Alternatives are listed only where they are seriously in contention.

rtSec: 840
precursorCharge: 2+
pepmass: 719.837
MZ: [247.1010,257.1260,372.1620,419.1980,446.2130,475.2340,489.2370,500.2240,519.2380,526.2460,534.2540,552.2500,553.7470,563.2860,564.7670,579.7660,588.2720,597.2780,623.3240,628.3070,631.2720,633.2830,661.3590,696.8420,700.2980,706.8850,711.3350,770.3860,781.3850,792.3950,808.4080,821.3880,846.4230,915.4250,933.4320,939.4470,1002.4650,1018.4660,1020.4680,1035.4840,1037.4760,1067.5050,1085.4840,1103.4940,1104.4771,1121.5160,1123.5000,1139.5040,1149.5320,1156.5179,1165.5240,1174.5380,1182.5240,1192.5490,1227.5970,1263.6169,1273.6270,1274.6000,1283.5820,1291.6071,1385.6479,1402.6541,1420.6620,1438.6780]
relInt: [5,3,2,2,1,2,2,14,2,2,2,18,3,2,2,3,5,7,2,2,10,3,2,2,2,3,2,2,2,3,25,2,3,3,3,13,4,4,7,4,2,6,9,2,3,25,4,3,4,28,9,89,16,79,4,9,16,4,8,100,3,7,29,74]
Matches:
  (ac)-LTDQMSKSSTAVE | medium, 80%
Measured neutral mass: 1437.659 Da
Ion assignments: 808.41 -> y8 | 939.45 -> y9 | 1067.51 -> y10 | 534.25 -> y10(2+) | 1182.52 -> y11 | 1283.58 -> y12 | 631.27 -> b5 | 933.43 -> b8 | 1020.47 -> b9 | 1121.52 -> b10 | 1192.55 -> b11 | 1291.61 -> b12 | 633.28 -> y12-18(2+) | 700.30 -> b6-18 | 915.43 -> b8-18 | 1002.47 -> b9-18 | 1103.49 -> b10-18 | 1104.48 -> b10-17 | 552.25 -> b10-18(2+) | 1174.54 -> b11-18 | 588.27 -> b11-17(2+) | 1273.63 -> b12-18 | 1274.60 -> b12-17 | 1263.62 -> a12 | 711.34 -> p-17(2+) | 1438.68 -> p | 475.23 -> int QMSK

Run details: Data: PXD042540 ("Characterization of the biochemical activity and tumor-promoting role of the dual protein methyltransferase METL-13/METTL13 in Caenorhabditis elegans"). Organism: Caenorhabditis elegans. The proteins underwent Glu-C digestion.